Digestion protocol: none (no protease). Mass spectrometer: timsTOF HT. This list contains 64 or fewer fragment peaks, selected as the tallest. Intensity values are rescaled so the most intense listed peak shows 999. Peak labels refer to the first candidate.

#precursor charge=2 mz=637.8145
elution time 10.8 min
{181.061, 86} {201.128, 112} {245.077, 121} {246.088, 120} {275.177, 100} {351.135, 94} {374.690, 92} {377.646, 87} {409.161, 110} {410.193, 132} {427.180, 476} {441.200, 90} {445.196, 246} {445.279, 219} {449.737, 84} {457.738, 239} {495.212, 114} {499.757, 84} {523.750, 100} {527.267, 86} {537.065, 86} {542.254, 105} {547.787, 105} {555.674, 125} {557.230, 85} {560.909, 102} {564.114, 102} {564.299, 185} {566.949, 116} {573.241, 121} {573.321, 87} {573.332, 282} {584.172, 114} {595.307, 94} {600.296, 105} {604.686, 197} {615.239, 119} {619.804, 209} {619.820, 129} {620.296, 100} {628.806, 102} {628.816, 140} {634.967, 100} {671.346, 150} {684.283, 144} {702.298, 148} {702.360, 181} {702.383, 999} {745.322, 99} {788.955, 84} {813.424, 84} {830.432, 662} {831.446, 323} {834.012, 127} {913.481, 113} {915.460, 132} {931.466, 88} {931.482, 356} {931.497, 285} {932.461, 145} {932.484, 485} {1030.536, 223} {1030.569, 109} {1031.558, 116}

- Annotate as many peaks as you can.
  445.28 → y5
573.33 → y6
702.38 → y7
830.43 → y8
931.48 → y9
1030.57 → y10
245.08 → b2
445.20 → b4
573.24 → b5
702.30 → b6
813.42 → y8-NH3
913.48 → y9-H2O
457.74 → y9-NH3²⁺
564.30 → y11-H2O²⁺
427.18 → b4-H2O
684.28 → b6-H2O
628.81 → precursor-H2O²⁺

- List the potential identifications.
  EDVTQEQLGGAK [very high]

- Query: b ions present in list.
  b2, b4, b5 and b6.

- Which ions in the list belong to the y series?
  y5, y6, y7, y8, y9 and y10.